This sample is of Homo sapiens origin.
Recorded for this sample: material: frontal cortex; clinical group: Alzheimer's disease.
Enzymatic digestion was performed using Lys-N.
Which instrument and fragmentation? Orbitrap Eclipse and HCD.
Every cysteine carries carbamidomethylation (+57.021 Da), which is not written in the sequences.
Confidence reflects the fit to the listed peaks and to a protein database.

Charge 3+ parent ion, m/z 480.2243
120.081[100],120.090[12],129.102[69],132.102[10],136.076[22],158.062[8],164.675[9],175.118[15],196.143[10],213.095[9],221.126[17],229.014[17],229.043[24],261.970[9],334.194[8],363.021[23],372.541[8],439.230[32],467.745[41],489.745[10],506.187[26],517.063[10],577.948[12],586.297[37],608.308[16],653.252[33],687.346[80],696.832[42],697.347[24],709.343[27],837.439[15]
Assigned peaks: 175.118 (y1), 439.230 (y3), 586.297 (y4), 687.346 (y5), 506.187 (b4), 653.252 (b5), 120.081 (imm F), 136.076 (imm Y)
Sequences that fit:
1. KGCCFVTFYTR (confidence 99%)
PTMs: only the fixed ones
Molecular formula: C64H95N17O17S2
Precursor mass error: -1.6 ppm
Matched intensity: 44%
Backbone bonds with an ion: 6 of 10